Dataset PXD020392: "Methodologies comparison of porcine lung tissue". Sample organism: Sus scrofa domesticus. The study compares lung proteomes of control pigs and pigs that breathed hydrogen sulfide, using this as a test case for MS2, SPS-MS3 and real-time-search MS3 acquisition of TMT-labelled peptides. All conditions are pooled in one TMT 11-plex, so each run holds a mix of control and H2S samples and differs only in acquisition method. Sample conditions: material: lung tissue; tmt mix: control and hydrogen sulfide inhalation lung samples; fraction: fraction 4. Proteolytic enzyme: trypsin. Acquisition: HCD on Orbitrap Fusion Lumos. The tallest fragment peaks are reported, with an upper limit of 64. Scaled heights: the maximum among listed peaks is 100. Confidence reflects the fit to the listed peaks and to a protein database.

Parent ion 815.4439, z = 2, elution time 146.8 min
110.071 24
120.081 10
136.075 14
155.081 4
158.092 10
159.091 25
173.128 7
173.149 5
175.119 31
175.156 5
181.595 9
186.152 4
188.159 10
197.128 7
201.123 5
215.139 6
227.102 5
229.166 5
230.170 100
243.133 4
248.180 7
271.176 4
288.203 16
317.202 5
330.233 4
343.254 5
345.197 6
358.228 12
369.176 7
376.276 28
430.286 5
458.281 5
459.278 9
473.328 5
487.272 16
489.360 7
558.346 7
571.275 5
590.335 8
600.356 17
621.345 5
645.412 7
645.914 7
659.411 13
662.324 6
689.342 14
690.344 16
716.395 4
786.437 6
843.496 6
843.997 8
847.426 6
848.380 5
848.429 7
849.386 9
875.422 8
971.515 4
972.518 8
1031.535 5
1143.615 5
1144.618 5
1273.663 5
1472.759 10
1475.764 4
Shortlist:
#1 (tmt)-QELWQGLEELR - very strong
Modifications: a TMT 6/10/11-plex tag on the N-terminus | Elemental formula: C70[13C]4H117N18[15N]O22 | Calculated monoisotopic mass: 1628.8725 Da | Matched intensity: 42% | Backbone bonds with an ion: 8 of 10 | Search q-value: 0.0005 | From protein: Serine/threonine-protein phosphatase 2A 56 kDa regulatory subunit (PPP2R5B, A0A8D0TDE6) | Observed mass: 1628.873 Da | Stretches of unproven order: L7-E9
Fragment ions: {"intact tag": 230.170, "y1": 175.119, "imm. W": 159.091, "b3": 600.356, "b2": 487.272, "y2": 288.203, "b1": 358.228, "y1-NH3": 158.092, "a2": 459.278, "b4": 786.437, "y9 isotope": 1144.618, "y9": 1143.615, "y2-NH3": 271.176, "a1": 330.233, "b6": 971.515, "y6": 716.395}